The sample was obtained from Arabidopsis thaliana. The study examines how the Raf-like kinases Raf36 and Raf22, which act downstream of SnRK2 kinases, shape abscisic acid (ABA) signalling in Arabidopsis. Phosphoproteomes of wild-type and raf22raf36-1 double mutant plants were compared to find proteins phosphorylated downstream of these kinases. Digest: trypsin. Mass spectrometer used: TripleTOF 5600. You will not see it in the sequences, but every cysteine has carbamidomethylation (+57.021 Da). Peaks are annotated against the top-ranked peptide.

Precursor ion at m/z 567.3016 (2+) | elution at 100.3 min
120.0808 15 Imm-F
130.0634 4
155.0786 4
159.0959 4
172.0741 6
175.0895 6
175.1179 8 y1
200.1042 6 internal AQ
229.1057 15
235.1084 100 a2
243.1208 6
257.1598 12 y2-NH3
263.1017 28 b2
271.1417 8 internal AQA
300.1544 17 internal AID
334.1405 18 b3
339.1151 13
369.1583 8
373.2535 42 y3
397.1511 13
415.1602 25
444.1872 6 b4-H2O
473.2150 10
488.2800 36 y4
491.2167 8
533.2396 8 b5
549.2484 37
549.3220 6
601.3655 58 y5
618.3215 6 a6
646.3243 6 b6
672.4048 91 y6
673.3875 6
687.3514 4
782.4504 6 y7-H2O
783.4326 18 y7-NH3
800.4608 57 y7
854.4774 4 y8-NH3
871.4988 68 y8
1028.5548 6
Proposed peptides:
  DFAQAIDVVR 0.99
Modified residues: none
Molecular formula: C50H80N14O16
Matched intensity: 77%
Bonds covered: 7 of 9
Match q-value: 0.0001
Measured neutral mass: 1132.589 Da